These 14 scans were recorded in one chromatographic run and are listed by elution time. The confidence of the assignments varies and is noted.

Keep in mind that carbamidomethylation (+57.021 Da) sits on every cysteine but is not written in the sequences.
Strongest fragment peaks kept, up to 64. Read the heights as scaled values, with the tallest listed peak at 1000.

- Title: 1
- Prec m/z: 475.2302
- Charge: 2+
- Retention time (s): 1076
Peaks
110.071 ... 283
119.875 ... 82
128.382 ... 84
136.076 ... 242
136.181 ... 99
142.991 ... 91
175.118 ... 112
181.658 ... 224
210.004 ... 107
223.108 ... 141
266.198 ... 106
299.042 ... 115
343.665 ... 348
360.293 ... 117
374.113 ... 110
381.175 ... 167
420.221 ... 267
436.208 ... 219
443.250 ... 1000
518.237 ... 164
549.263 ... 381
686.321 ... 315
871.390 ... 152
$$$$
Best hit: unknown

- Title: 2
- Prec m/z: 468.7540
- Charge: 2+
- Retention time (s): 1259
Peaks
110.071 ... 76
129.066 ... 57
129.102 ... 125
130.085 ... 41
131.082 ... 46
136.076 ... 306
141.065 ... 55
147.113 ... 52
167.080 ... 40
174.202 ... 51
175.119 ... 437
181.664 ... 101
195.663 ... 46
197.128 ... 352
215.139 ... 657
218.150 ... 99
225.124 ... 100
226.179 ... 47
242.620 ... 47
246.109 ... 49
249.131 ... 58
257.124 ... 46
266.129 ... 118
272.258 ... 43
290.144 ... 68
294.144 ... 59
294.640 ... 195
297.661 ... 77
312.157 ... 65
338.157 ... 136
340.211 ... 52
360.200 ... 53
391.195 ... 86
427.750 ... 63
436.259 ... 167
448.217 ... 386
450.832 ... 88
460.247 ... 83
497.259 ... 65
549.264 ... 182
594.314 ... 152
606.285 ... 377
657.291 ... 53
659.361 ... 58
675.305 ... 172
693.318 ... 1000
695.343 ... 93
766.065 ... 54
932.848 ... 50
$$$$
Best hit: QLTPHANR, likely
Interpreted peaks: 175.119 is y1; 594.314 is y5; 225.124 is b2-NH3; 460.247 is precursor-NH3++; 297.661 is y5++; 110.071 is H immonium; 497.259 is y4; 249.131 is y4++; 360.200 is y3
Apparently also in the isolation window: ELSGTGTDR (2+), giving 290.144 is y2; 391.195 is y3; 448.217 is y4; 549.264 is y5; 606.285 is y6; 693.318 is y7

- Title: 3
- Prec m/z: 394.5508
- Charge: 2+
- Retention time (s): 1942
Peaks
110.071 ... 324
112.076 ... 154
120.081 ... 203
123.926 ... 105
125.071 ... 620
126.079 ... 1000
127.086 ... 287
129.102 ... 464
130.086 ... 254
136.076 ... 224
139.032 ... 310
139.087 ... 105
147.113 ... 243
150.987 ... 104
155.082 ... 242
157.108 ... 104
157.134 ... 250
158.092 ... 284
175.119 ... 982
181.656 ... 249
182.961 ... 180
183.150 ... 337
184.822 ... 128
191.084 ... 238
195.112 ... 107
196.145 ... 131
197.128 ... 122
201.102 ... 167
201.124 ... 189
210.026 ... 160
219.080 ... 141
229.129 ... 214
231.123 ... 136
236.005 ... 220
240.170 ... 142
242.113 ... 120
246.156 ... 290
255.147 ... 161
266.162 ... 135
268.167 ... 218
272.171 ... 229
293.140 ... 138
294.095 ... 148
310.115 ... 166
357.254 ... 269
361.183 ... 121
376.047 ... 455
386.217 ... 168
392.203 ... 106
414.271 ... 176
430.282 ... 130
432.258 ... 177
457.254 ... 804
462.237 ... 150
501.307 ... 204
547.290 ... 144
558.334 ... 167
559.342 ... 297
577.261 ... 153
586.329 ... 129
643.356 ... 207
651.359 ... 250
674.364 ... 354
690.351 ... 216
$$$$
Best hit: not identified

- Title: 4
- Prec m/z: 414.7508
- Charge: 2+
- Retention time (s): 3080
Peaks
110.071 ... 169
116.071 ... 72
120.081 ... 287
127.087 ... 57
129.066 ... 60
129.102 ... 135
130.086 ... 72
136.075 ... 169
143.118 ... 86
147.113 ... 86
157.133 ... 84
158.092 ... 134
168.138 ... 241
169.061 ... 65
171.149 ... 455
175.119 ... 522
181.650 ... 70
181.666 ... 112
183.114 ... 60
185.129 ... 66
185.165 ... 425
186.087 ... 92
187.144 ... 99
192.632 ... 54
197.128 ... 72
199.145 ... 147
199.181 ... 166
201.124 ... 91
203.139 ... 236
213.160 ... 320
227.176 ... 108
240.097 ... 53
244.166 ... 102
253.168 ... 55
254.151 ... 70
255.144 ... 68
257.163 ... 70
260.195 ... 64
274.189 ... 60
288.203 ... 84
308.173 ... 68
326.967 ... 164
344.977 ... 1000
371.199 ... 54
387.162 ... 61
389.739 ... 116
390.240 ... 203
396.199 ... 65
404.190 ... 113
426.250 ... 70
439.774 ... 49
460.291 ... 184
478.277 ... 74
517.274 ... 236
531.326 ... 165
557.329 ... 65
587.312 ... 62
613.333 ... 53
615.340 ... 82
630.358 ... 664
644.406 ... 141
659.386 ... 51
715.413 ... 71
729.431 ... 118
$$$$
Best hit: VVLLNDR, probable
Interpreted peaks: 630.358 is y5; 175.119 is y1; 171.149 is a2; 517.274 is y4; 199.145 is b2; 158.092 is y1-NH3; 729.431 is y6; 404.190 is y3; 387.162 is y3-NH3; 613.333 is y5-NH3

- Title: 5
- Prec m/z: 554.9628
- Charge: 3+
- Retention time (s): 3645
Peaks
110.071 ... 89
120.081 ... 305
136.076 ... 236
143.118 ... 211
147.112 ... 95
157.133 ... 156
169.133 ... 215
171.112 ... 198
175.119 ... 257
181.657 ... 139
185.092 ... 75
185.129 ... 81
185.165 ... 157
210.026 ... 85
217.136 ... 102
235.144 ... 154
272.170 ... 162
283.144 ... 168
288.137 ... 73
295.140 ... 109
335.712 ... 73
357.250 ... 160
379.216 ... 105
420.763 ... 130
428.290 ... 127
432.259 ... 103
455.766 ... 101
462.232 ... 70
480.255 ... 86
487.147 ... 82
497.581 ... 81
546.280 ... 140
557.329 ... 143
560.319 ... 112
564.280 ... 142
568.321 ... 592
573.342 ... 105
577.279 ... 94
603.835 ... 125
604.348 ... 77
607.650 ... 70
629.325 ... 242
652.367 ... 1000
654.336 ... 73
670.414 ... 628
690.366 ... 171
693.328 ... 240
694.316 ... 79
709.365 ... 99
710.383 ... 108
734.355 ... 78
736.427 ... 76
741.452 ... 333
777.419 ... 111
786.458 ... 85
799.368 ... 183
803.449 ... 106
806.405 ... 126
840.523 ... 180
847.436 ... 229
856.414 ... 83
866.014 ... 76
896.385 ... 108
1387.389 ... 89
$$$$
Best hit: unknown

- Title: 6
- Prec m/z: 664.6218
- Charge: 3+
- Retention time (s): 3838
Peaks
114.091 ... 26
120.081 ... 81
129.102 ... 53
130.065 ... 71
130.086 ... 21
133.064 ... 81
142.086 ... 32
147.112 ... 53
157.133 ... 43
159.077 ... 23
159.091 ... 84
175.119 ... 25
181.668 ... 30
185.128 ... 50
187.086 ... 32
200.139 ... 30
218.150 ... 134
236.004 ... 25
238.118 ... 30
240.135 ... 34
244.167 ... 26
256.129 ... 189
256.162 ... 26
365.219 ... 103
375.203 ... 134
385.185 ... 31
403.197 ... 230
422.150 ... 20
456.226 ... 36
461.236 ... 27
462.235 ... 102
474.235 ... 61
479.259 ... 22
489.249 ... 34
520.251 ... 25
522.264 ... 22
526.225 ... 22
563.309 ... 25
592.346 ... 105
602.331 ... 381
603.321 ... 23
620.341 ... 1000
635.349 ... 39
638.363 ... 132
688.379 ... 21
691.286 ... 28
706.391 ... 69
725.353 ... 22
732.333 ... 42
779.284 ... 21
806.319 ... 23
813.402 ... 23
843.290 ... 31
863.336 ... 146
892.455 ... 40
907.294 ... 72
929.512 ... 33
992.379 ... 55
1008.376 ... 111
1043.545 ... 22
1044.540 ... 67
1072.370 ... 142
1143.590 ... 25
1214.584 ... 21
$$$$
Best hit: not identified

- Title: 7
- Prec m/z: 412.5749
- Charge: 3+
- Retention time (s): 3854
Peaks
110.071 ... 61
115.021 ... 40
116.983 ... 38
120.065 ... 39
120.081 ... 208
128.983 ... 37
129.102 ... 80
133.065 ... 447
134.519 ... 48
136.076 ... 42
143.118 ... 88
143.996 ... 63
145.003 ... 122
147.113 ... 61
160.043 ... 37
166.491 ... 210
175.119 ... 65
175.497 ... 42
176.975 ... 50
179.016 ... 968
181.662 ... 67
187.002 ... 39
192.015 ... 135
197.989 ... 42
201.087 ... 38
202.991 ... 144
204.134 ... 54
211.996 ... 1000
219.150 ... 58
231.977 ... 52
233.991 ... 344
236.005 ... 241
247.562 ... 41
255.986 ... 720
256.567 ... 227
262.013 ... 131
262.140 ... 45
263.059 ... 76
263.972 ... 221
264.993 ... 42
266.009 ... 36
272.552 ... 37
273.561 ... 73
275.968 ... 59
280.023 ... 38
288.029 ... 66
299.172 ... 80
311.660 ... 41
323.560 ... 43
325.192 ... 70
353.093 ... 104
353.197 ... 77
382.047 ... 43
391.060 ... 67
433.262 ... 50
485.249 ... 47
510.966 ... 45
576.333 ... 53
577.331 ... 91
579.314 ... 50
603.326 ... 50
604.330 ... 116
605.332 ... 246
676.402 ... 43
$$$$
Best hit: no reliable match

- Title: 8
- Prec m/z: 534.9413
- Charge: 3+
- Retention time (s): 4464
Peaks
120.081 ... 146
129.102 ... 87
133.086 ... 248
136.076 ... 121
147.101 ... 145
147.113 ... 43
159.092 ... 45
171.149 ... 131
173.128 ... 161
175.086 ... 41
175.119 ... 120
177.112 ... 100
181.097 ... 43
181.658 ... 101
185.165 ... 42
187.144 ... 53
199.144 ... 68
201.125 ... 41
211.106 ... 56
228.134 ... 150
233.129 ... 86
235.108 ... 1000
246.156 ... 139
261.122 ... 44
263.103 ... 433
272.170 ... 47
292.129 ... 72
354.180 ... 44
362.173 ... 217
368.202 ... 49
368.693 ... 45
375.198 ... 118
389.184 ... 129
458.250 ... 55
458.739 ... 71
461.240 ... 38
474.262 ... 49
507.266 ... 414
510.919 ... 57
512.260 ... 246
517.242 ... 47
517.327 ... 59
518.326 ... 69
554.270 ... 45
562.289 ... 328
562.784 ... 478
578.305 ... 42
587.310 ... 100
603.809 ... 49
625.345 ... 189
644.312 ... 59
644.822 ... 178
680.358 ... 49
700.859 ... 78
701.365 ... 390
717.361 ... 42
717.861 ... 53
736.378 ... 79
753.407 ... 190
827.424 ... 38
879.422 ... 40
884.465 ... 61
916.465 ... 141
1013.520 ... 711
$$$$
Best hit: no reliable match
Several fragments fit a peptide of similar m/z: DFVVQPYQIHEAR (3+), giving 175.119 is y1; 246.156 is y2; 263.103 is b2; 362.173 is b3; 375.198 is y3; 461.240 is b4; 512.260 is y4; 625.345 is y5; 916.465 is y7; 1013.520 is y8

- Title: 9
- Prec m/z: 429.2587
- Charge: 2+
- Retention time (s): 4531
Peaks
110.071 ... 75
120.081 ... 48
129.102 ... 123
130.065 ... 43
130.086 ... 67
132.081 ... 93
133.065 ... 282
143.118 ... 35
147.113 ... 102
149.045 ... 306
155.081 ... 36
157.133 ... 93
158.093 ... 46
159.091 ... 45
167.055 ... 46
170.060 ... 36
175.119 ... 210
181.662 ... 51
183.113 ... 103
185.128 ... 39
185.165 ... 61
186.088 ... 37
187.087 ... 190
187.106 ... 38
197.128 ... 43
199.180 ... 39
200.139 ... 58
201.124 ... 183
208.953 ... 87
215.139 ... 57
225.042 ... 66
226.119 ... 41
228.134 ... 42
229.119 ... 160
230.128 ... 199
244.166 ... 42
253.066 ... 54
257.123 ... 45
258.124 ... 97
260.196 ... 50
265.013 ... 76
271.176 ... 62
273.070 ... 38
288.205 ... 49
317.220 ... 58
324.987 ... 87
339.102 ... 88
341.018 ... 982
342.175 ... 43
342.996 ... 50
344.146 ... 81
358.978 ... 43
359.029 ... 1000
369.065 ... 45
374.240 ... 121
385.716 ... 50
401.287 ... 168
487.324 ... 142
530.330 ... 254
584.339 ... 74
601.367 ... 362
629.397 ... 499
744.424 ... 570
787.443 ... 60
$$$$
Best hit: no confident match
Several fragments fit a peptide of similar m/z: AWNLGGLK (2+), giving 147.113 is y1; 258.124 is b2; 260.196 is y2; 317.220 is y3; 374.240 is y4; 487.324 is y5; 601.367 is y6; 787.443 is y7

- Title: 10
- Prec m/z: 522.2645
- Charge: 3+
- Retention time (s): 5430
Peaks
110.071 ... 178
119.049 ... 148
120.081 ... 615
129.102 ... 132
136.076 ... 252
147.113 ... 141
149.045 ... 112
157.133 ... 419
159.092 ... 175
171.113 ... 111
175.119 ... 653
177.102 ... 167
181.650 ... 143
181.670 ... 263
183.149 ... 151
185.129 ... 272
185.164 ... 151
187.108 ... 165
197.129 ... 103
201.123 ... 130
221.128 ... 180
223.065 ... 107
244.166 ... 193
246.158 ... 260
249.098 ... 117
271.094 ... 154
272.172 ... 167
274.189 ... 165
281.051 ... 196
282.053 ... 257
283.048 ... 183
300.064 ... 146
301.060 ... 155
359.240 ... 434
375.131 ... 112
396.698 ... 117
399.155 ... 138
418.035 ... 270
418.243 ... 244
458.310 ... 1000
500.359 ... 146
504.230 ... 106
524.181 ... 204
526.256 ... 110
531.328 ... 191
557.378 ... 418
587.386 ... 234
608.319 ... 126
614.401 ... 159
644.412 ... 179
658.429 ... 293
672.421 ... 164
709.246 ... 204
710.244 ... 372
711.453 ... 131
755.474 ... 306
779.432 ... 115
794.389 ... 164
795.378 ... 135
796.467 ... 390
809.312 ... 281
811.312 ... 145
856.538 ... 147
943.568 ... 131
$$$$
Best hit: no confident match

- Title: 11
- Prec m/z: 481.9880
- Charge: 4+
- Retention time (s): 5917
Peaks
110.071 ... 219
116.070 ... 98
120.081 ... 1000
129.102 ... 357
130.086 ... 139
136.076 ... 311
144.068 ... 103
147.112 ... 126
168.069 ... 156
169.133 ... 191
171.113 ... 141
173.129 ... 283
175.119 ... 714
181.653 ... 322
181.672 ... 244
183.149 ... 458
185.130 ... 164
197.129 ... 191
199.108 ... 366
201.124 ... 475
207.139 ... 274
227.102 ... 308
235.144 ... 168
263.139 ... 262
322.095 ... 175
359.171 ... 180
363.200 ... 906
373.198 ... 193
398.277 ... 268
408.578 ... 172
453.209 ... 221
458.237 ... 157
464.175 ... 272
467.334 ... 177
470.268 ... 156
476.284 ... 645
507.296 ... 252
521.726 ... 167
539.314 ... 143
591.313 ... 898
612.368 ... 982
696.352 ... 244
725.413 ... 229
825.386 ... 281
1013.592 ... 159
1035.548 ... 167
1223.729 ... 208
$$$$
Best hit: unassigned

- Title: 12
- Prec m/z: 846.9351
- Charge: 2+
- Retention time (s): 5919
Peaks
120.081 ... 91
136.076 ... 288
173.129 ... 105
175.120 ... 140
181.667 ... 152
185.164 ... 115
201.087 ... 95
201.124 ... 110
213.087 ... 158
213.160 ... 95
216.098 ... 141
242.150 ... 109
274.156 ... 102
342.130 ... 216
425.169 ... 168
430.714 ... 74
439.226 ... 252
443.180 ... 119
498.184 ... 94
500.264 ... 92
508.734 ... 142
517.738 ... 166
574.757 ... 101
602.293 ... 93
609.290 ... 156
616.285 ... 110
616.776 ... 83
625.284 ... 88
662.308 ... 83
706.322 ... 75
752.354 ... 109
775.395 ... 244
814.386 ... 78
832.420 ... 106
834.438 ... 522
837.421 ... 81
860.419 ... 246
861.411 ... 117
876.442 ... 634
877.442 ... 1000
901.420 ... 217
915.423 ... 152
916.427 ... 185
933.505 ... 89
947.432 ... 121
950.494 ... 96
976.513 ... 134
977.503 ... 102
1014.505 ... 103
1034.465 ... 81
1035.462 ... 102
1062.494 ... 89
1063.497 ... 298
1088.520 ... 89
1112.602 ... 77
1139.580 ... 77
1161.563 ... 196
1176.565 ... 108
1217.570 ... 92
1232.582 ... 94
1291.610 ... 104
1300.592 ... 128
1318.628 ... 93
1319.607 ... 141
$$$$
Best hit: VLTFAFISNEAGPNGR, probable
Interpreted peaks: 901.420 is y9; 1161.563 is y11; 175.120 is y1; 976.513 is b9-NH3; 185.164 is a2; 1014.505 is y10; 213.160 is b2; 500.264 is y5; 120.081 is F immonium; 814.386 is y8

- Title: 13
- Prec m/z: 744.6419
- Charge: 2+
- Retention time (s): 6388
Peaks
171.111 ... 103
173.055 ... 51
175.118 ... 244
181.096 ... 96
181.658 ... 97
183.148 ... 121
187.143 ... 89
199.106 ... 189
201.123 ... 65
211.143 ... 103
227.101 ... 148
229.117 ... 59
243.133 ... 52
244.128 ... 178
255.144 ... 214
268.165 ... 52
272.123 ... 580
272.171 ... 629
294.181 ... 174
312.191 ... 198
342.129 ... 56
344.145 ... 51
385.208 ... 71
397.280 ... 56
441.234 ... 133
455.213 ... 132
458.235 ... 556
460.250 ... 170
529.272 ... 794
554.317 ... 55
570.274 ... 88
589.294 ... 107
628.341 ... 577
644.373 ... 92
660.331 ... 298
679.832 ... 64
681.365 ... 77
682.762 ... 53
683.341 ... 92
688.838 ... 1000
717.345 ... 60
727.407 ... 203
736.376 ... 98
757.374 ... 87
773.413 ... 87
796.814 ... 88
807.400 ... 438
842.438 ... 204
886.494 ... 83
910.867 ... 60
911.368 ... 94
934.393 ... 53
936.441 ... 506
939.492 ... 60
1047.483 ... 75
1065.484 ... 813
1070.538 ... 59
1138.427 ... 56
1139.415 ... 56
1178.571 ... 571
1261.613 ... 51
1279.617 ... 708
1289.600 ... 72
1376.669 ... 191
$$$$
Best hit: none found

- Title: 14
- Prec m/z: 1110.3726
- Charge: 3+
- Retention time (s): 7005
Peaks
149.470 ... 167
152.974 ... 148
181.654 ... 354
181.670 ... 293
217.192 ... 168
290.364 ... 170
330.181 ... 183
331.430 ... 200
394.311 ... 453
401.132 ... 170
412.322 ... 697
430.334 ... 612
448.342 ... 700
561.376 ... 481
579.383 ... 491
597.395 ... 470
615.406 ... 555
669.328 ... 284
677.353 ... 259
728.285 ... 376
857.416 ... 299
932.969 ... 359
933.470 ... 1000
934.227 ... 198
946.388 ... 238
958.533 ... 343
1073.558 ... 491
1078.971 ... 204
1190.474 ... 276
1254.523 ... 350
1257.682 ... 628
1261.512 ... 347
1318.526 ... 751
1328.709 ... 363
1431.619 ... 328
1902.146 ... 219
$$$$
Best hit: no reliable match
Several fragments fit a peptide of similar m/z: FVTLTDILGAEDAFGDM(ox)DFK (2+), giving 677.353 is b6; 1190.474 is y10; 1261.512 is y11; 1318.526 is y12; 1431.619 is y13

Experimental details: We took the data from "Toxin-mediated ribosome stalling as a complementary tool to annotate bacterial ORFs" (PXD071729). Organism(s): Mycobacterium tuberculosis H37Rv. Protease for the digest: trypsin. Measured on Orbitrap Eclipse.